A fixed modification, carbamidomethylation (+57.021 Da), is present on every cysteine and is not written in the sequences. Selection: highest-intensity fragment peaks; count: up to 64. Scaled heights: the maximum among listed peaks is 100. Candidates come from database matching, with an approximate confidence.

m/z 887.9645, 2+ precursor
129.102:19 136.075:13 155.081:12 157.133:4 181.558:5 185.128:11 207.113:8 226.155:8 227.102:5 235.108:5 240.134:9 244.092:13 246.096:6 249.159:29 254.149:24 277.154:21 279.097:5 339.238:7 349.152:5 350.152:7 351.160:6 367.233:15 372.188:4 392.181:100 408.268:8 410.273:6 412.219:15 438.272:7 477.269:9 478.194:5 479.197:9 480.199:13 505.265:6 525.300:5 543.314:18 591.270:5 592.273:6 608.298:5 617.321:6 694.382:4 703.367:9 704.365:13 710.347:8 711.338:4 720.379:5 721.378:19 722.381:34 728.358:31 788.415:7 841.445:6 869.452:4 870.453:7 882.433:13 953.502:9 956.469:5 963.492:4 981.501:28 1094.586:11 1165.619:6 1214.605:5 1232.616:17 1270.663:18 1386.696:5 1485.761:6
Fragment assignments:
y6 543.314
y13 1270.663
b2 +LY 277.154
b3 +D 392.181
b4 +L 505.265
b11 1232.616
b13 +PG 1386.696
b14 +V 1485.761
y6-H2O 525.300
y9-H2O 841.445
b11-H2O 1214.605
b11-NH3++ 608.298
a2 249.159
a4 477.269
internal PGV 254.149
internal PGVI 367.233
internal PEGK 412.219
internal PGVIA 438.272
immonium Y 136.075
Best hit: LYDLPEGKSTQPGVIAS 90%
Calculated monoisotopic mass: 1773.9149 Da | Precursor error: -0.2 ppm | Matched intensity: 44% | Backbone bonds with an ion: 6 of 16 | Organism: Homo sapiens | Residues the ladder does not order: L1-Y2, P5-Q11, P12-G13, I15-S17

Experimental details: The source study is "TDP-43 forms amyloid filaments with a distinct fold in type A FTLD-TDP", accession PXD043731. Origin (species): Homo sapiens. The protein sample was treated with chymotrypsin for digestion. How were the spectra acquired? On Orbitrap Eclipse, using HCD.